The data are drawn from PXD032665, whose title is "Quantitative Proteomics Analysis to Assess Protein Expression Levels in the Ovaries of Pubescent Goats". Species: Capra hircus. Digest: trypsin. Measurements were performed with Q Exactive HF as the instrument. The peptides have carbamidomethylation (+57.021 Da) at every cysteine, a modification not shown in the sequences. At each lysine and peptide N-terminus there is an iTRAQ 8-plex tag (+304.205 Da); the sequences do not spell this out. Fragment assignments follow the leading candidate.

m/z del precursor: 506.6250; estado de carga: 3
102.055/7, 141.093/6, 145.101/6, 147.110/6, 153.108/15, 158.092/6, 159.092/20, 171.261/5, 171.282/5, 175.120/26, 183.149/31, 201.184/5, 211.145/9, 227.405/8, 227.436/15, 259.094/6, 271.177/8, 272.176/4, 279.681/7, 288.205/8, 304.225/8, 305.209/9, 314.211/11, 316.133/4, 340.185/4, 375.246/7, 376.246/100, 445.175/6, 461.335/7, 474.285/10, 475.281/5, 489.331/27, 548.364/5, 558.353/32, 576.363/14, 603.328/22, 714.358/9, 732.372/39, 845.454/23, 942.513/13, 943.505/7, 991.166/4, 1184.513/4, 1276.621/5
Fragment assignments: 102.055 [E immonium] | 158.092 [y1-NH3] | 159.092 [W immonium] | 175.120 [y1] | 183.149 [internal PL-CO] | 211.145 [internal PL] | 259.094 [internal EE] | 271.177 [y2-NH3] | 288.205 [y2] | 316.133 [internal EW] | 376.246 [b1] | 445.175 [internal EEW] | 461.335 [a2] | 474.285 [y3] | 489.331 [b2] | 558.353 [b3-H2O] | 576.363 [b3] | 603.328 [y4] | 714.358 [y5-H2O] | 732.372 [y5] | 845.454 [y6] | 942.513 [y7]
Assignment: ALSPLEEWLR
Estimated confidence: 0.99
Calculated monoisotopic mass: 1516.8556 Da
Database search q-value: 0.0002
Order not shown by the fragments: none